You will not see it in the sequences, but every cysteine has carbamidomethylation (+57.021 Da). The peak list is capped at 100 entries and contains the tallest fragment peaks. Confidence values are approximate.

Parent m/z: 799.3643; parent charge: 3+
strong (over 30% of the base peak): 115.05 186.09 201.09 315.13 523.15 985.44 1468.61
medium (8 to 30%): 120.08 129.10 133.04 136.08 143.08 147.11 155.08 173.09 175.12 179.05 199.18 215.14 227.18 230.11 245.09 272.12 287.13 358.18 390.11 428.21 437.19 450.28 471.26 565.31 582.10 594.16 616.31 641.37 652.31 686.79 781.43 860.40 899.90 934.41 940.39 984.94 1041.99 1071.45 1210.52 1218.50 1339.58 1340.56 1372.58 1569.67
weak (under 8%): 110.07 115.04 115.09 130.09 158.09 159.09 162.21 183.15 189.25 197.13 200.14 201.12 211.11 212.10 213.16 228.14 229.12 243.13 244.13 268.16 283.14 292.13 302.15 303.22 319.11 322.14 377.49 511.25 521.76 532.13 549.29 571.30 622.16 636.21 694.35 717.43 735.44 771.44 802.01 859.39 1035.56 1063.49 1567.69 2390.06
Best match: [+43.0058]-AAELTATQVEEEEEEEDFRK 0.99
PTMs: carbamylation on the N-terminus | Calculated mass: 2395.0663 Da | Explained intensity: 38% | Bonds covered: 13 of 19 | Protein's organism: Homo sapiens | Observed mass: 2395.071 Da | Order taken from the database: A6-Q8, F18-R19
Peak annotations: 315.13 [b3] | 186.09 [b2] | 985.44 [y16 2+ 13C] | 115.05 [b1] | 1468.61 [y11] | 984.94 [y16 2+] | 120.08 [imm F] | 1339.58 [y10] | 147.11 [y1] | 428.21 [b4] | 565.31 [y4] | 450.28 [y3] | 287.13 [a3] | 934.41 [y15 2+] | 129.10 [y1-H2O] | 1210.52 [y9] | 1567.69 [y12] | 694.35 [y5] | 511.25 [b5-H2O] | 130.09 [y1-NH3] | 158.09 [a2]

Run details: Species sampled: Homo sapiens. enzyme=trypsin. Spectra were acquired by HCD fragmentation.